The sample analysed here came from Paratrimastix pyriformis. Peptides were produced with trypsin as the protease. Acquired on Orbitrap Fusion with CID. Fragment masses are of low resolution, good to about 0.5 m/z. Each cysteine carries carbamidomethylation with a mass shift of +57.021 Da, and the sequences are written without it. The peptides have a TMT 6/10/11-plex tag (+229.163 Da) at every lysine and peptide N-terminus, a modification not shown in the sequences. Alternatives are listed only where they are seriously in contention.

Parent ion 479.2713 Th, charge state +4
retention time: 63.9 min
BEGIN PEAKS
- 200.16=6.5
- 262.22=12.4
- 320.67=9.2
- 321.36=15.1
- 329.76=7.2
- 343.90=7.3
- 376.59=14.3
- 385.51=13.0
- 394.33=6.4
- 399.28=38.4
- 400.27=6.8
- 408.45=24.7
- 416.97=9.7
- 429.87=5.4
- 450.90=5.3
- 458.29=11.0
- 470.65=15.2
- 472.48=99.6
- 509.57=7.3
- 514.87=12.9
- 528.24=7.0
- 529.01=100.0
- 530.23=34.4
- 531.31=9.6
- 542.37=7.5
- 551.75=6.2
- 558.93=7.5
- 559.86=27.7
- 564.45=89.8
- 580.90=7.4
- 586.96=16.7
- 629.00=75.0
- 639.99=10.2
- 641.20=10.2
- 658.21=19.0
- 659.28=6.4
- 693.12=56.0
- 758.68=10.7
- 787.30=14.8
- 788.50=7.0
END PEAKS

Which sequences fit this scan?
KVEQLAEQMHSR
Estimated confidence: 99%

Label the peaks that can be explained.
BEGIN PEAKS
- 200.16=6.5 y3²⁺
- 262.22=12.4 y2
- 320.67=9.2 n/a
- 321.36=15.1 n/a
- 329.76=7.2 y5²⁺
- 343.90=7.3 b2²⁺
- 376.59=14.3 n/a
- 385.51=13.0 n/a
- 394.33=6.4 y6²⁺
- 399.28=38.4 y3
- 400.27=6.8 y3 iso1
- 408.45=24.7 b3²⁺
- 416.97=9.7 n/a
- 429.87=5.4 y7²⁺
- 450.90=5.3 n/a
- 458.29=11.0 n/a
- 470.65=15.2 n/a
- 472.48=99.6 b4²⁺
- 509.57=7.3 n/a
- 514.87=12.9 n/a
- 528.24=7.0 n/a
- 529.01=100.0 b5²⁺
- 530.23=34.4 n/a
- 531.31=9.6 n/a
- 542.37=7.5 n/a
- 551.75=6.2 n/a
- 558.93=7.5 n/a
- 559.86=27.7 n/a
- 564.45=89.8 b6²⁺
- 580.90=7.4 n/a
- 586.96=16.7 n/a
- 629.00=75.0 b7²⁺
- 639.99=10.2 n/a
- 641.20=10.2 y5-NH3
- 658.21=19.0 y5
- 659.28=6.4 y5 iso1
- 693.12=56.0 b8²⁺
- 758.68=10.7 b9²⁺
- 787.30=14.8 y6
- 788.50=7.0 y6 iso1
END PEAKS